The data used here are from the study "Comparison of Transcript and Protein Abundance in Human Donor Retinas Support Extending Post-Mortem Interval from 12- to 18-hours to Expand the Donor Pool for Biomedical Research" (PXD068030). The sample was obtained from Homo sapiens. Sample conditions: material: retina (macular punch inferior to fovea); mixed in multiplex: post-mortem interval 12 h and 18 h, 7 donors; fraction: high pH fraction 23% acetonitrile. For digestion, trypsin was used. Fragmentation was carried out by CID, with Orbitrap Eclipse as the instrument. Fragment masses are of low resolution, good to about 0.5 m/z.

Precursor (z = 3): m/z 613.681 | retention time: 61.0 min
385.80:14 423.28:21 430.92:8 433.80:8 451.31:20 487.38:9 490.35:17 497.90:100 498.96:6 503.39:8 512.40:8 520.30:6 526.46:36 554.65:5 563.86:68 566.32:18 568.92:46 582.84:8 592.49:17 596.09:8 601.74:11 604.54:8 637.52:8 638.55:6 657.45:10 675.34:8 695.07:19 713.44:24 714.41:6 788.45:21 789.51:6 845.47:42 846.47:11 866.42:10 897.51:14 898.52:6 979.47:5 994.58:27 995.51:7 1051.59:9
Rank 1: (+304.21)-EGPSLGPPPVASALSR - 0.90
PTMs: a TMTpro tag on the N-terminus
Molecular formula: C75[13C]7H136N20[15N]2O25
Calculated monoisotopic mass: 1838.0223 Da
From protein: E3 ubiquitin-protein ligase BRE1B (RNF40, O75150)
Protein's organism: Homo sapiens
Measured neutral mass: 1838.021 Da
Order taken from the database: E1-S4, A11-R16
Peak assignments:
  604.54 y6
  897.51 y9
  994.58 y10
  497.90 y10++
  1051.59 y11
  526.46 y11++
  582.84 y12++
  675.34 b4
  788.45 b5
  845.47 b6
  423.28 b6++
  520.30 b8++
  568.92 b9++
  657.45 b4-H2O
  846.47 b6 M+1
  898.52 y9 M+1
  995.51 y10 M+1